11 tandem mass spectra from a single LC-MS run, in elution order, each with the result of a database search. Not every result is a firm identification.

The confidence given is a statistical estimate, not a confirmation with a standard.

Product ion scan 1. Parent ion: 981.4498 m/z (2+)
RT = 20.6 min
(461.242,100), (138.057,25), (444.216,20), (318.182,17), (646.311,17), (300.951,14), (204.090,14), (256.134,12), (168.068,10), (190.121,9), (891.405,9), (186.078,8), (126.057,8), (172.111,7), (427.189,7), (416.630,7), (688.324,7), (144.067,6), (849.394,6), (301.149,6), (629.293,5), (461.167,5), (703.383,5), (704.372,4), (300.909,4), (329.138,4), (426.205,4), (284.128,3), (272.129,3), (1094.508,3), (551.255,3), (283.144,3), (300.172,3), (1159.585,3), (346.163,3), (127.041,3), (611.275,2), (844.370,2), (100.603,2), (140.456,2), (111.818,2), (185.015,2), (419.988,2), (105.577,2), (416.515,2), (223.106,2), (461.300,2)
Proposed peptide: no peptide assigned
Precursor neutral mass: 1960.885 Da

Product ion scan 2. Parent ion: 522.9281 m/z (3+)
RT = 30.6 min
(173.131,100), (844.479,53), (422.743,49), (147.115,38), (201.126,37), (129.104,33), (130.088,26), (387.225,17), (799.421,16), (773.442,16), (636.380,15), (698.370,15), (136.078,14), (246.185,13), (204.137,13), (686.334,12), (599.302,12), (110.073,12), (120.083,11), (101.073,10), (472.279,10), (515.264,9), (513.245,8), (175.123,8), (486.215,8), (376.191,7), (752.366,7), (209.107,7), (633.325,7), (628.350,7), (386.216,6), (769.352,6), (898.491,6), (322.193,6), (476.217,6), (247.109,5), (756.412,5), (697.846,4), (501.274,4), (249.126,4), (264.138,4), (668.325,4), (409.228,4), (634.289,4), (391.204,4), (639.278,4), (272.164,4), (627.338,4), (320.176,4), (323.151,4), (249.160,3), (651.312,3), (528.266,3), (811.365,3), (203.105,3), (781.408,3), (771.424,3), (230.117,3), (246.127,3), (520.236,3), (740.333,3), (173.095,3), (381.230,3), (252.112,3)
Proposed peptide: unidentified
Precursor neutral mass: 1565.762 Da

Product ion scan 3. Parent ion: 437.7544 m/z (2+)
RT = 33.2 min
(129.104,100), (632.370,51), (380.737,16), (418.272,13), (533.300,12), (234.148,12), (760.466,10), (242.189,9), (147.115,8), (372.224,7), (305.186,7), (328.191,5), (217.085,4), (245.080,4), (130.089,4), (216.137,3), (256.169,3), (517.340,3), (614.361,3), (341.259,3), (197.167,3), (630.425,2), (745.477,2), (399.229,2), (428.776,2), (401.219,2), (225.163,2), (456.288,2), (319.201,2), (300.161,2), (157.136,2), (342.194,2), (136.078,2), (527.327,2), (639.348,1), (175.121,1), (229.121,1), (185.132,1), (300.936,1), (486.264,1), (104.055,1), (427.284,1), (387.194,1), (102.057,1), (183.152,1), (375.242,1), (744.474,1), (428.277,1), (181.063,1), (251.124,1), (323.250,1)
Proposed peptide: DEIVVATK 85%
Precursor error: +15.4 ppm | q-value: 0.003 | Precursor neutral mass: 873.494 Da
Ions assigned: 102.057 -> imm E, 129.104 -> y1-18, 130.089 -> y1-17, 147.115 -> y1, 217.085 -> a2, 245.080 -> b2, 319.201 -> y3, 418.272 -> y4, 517.340 -> y5, 630.425 -> y6

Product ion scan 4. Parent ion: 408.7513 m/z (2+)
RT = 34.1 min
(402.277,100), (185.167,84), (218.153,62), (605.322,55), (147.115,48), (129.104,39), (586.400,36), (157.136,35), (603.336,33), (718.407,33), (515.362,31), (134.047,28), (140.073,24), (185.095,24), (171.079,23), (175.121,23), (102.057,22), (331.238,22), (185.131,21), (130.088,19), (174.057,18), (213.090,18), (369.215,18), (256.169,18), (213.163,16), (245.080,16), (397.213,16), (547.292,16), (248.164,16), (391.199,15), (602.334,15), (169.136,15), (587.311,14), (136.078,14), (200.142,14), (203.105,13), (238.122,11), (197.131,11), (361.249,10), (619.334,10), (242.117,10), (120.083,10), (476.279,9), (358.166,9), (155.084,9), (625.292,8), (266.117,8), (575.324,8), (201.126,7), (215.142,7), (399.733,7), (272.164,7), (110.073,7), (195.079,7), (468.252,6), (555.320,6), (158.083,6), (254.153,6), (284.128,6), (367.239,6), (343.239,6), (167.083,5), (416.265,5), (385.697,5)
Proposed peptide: ETAIAIAK 99%
Precursor error: +15.6 ppm | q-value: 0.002 | Precursor neutral mass: 815.488 Da
Ions assigned: 102.057 -> a1, 129.104 -> y1-18, 130.088 -> y1-17, 147.115 -> y1, 200.142 -> y2-18, 201.126 -> y2-17, 203.105 -> a2, 213.090 -> b2-18, 218.153 -> y2, 256.169 -> AIA internal, 284.128 -> b3-18, 331.238 -> y3, 397.213 -> b4-18, 402.277 -> y4, 468.252 -> b5-18, 515.362 -> y5, 586.400 -> y6

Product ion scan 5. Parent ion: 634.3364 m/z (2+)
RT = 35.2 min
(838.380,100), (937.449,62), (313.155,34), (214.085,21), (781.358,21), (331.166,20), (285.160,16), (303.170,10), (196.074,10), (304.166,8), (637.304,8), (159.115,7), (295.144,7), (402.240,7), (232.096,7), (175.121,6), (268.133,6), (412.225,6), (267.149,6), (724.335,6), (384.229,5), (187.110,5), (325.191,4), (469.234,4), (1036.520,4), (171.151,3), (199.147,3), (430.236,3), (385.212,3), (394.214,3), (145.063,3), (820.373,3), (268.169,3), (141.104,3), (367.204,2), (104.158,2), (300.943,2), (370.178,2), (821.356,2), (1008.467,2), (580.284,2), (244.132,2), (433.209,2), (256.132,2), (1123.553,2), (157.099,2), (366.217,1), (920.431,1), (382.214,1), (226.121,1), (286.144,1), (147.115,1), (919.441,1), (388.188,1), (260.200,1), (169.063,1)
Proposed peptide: none found
Precursor neutral mass: 1266.658 Da

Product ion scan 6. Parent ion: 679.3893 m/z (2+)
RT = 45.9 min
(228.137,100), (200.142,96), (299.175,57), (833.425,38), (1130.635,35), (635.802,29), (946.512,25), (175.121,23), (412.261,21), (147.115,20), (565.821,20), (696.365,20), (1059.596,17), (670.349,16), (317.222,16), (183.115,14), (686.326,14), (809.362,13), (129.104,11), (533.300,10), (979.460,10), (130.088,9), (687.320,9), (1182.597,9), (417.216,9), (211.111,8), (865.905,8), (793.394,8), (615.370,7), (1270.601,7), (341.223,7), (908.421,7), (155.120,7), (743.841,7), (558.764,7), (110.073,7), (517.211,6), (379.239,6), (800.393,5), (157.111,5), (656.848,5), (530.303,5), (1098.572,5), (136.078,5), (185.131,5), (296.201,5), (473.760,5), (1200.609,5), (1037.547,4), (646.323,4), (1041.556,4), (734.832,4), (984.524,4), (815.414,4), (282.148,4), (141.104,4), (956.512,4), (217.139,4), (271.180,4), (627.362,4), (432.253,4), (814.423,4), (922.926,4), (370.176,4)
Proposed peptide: no peptide assigned
Precursor neutral mass: 1356.764 Da

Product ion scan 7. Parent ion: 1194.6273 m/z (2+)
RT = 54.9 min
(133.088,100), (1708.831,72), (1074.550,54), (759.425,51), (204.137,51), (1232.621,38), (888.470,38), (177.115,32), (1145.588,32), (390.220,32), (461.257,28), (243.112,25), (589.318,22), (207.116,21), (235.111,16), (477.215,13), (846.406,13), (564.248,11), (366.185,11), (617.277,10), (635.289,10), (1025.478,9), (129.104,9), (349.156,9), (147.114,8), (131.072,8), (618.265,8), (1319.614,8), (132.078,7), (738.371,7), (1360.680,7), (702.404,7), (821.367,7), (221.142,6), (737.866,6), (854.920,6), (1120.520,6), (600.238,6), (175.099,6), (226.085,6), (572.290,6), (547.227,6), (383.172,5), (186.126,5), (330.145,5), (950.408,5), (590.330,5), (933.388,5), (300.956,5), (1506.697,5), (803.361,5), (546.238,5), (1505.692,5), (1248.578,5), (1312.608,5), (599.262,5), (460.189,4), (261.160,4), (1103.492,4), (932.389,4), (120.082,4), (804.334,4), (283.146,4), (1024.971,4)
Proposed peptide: no peptide assigned
Precursor neutral mass: 2387.240 Da

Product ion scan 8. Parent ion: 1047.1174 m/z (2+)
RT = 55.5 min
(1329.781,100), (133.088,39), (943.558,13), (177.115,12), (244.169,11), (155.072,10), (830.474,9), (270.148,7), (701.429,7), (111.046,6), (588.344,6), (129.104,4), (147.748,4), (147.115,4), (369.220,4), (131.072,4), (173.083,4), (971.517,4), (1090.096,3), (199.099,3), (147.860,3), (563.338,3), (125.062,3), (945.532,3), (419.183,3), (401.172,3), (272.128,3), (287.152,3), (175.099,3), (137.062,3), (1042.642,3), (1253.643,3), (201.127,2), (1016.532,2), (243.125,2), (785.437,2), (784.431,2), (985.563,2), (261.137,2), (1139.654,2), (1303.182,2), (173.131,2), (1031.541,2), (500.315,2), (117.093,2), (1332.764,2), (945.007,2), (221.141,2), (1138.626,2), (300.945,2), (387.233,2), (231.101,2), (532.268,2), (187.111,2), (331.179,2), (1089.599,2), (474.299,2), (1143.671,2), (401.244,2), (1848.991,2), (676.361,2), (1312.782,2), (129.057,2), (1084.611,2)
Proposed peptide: none found
Precursor neutral mass: 2092.220 Da

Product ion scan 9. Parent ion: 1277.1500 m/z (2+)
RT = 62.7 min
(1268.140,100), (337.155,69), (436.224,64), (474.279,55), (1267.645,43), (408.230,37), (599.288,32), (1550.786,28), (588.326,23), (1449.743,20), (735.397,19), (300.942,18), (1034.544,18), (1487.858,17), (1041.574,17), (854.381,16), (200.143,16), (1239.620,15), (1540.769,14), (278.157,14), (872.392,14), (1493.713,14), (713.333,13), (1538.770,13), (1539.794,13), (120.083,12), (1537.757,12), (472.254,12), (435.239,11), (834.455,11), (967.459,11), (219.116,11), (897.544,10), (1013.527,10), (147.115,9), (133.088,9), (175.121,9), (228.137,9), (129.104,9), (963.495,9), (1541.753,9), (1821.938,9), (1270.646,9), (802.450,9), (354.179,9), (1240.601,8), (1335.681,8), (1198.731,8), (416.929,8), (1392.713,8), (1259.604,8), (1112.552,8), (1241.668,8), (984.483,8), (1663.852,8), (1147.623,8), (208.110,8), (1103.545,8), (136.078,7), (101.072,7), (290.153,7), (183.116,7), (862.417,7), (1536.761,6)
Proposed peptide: unassigned
Precursor neutral mass: 2552.285 Da

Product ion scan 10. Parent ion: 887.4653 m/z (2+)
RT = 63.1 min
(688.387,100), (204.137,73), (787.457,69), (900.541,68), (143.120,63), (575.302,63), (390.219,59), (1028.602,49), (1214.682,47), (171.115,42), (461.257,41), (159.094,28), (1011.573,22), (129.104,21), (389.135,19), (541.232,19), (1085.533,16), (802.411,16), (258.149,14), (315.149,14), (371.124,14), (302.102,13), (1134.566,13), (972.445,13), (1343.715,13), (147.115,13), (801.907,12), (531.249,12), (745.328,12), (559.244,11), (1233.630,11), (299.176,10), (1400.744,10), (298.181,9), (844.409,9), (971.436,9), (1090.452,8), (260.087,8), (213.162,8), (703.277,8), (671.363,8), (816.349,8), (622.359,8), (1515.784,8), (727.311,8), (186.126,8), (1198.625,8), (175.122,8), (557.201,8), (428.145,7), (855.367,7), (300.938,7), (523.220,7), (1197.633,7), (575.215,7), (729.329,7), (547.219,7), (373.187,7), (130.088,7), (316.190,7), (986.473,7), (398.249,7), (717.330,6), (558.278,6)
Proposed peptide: no confident match
Precursor neutral mass: 1772.916 Da

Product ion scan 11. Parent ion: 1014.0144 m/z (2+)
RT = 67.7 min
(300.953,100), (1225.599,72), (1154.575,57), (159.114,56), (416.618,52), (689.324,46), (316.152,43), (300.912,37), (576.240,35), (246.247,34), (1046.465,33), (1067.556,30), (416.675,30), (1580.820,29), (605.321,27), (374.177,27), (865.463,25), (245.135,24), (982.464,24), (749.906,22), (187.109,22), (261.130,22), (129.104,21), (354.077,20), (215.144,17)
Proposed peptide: SDLMELIASSDFLTVEEK 90%
Precursor error: +16.1 ppm | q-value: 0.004 | Precursor neutral mass: 2026.014 Da
Ions assigned: 129.104 -> y1-18, 316.152 -> b3, 374.177 -> LME internal, 576.240 -> b5, 605.321 -> y5, 689.324 -> b6, 865.463 -> y7, 1067.556 -> y9, 1154.575 -> y10, 1225.599 -> y11, 1580.820 -> y14

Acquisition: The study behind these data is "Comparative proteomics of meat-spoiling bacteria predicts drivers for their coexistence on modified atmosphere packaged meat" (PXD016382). Digested with trypsin. Fragmentation by HCD; spectra measured on Q Exactive HF-X.